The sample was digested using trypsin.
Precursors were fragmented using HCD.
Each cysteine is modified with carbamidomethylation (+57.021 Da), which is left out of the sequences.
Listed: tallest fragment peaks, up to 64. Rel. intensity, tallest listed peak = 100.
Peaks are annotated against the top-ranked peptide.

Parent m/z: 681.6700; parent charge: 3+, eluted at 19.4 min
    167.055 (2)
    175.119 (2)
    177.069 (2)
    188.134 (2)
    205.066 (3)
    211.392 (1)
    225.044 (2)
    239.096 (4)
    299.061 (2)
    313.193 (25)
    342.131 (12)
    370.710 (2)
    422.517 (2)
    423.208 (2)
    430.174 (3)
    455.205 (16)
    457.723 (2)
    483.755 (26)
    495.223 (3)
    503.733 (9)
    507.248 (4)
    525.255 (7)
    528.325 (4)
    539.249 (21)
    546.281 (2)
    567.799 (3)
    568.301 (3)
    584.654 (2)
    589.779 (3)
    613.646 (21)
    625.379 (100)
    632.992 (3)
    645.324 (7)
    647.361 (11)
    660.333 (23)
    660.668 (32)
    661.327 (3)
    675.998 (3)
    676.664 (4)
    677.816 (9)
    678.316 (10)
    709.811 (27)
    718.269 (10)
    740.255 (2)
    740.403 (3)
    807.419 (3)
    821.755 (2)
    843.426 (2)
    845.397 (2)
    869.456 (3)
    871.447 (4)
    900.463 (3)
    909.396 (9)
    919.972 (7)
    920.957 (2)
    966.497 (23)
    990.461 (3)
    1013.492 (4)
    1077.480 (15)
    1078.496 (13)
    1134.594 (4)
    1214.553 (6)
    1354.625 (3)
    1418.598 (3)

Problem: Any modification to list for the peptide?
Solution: Yes. What should be reported: oxidation on M1.

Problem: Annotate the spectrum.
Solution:
175.119 y1
177.069 a2
205.066 b2
313.193 y5++
342.131 int PED
370.710 y6++
430.174 b5
455.205 b9++
483.755 y8++
495.223 b10-NH3++
503.733 b10++
528.325 y4
539.249 b11++
567.799 y10++
568.301 y10++ 13C
613.646 y17+++
625.379 y5
660.333 p-CH4SO+++
660.668 p-CH4SO+++ 13C
675.998 p-NH3+++
709.811 b14++
740.403 y6
807.419 y14++
845.397 b9-CH4SO
869.456 y7
871.447 y16++
909.396 b9
919.972 y17++
966.497 y8
1013.492 b11-CH4SO
1077.480 b11
1134.594 y10
1354.625 b14-CH4SO
1418.598 b14

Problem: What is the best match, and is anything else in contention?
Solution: M[Oxidation]GPGAHRGEPAPEDPPKQR (prob. 0.90)